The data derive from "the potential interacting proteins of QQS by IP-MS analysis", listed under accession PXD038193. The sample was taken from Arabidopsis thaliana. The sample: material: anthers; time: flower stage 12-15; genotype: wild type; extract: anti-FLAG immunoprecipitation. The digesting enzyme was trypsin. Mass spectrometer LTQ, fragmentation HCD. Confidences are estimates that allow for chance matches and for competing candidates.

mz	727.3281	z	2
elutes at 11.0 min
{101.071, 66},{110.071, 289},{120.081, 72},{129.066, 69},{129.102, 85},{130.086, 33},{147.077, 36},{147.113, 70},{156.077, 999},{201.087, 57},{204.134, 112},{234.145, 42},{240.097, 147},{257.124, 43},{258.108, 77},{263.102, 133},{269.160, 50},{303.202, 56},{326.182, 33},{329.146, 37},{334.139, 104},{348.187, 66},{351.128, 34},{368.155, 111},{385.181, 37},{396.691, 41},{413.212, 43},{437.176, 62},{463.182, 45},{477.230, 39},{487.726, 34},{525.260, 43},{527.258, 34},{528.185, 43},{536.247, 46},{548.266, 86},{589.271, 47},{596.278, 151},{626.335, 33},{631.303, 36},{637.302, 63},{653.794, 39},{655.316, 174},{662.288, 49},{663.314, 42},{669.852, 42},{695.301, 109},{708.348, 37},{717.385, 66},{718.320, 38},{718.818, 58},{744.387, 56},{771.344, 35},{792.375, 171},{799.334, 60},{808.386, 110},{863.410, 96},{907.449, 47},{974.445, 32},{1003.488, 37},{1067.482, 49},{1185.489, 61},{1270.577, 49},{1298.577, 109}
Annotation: y1 +H = 156.077 | y2 +I = 269.160 | y3 +G = 326.182 | y4 +S = 413.212 | y5 +N = 527.258 | y7 +GA = 655.316 | y8 +H = 792.375 | y8++ = 396.691 | y9 +A = 863.410 | y12++ +AEQ = 596.278 | y13++ +D = 653.794 | b2 +FD = 263.102 | b3 +A = 334.139 | b4 +E = 463.182 | b7 +QAH = 799.334 | b12 = 1185.489 | b13 +I = 1298.577 | y7-H2O = 637.302 | y10-NH3 = 974.445 | y10-NH3++ = 487.726 | a7 = 771.344 | a13 = 1270.577 | precursor-H2O++ = 718.320 | precursor-NH3++ = 718.818 | internal GA = 129.066 | internal AE = 201.087 | internal EQ-H2O = 240.097 | internal EQ = 258.108 | internal AEQ = 329.146 | immonium Q = 101.071 | immonium H = 110.071 | immonium F = 120.081
Peptide: FDAEQAHGANSGIH
Reliability: secure, 99%
Molecular formula: C61H88N20O22; Theoretical neutral mass: 1452.6382 Da; Error: +2.4 ppm; Matched intensity: 66%; Backbone bonds with an ion: 12 of 13; Cleavage: one end was not made by the enzyme; Residues whose order the peaks leave open: G8-A9